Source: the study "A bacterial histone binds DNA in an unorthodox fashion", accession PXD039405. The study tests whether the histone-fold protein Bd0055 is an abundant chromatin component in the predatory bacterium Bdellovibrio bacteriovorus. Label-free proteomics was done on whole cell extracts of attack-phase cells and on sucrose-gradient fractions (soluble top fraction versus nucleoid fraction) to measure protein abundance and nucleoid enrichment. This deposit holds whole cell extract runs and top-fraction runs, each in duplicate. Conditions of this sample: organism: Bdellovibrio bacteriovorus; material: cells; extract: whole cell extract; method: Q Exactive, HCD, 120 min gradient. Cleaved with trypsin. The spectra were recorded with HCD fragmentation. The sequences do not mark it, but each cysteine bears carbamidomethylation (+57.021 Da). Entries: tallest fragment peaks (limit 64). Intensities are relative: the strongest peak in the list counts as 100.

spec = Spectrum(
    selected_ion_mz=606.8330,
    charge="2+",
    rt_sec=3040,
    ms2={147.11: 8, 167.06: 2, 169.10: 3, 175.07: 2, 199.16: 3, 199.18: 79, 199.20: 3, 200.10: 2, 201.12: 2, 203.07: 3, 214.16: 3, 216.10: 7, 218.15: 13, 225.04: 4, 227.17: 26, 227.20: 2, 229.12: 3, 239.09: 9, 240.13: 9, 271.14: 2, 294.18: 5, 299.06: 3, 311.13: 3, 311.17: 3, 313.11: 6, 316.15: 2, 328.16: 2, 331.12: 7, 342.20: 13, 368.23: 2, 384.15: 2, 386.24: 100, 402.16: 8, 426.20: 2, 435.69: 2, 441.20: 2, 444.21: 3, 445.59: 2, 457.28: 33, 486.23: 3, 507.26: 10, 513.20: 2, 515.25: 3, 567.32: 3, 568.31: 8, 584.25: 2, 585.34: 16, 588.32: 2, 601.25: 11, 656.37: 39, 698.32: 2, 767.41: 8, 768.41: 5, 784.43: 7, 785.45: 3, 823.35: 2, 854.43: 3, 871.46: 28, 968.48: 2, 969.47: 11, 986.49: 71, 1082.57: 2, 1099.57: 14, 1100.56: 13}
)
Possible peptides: {"ILDSQAQAPAAK": 0.99}
Modifications: none
Molecular formula: C52H89N15O18
Monoisotopic mass: 1211.6510 Da
Precursor mass error: +0.4 ppm
Explained intensity: 80%
Bond coverage: 10 of 11
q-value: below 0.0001
Observed mass: 1211.651 Da
Residues the ladder does not order: P9-A10
Ion assignments: y1 at 147.11, AP internal at 169.10, DS-CO internal at 175.07, a2 at 199.18, QA internal at 200.10, y2-NH3 at 201.12, DS internal at 203.07, SQ internal at 216.10, y2 at 218.15, b2 at 227.17, LD internal at 229.12, APA internal at 240.13, AQA internal at 271.14, APAA internal at 311.17, DSQ-H2O internal at 313.11, LDS internal at 316.15, QAQ internal at 328.16, DSQ internal at 331.12, b3 at 342.20, y4-H2O at 368.23, y4 at 386.24, DSQA internal at 402.16, LDSQ internal at 444.21, y5 at 457.28, y6-NH3 at 568.31, y6 at 585.34, y7 at 656.37, y8 at 784.43, y9-NH3 at 854.43, y9 at 871.46, y10-H2O at 968.48, y10 at 986.49, y11 at 1099.57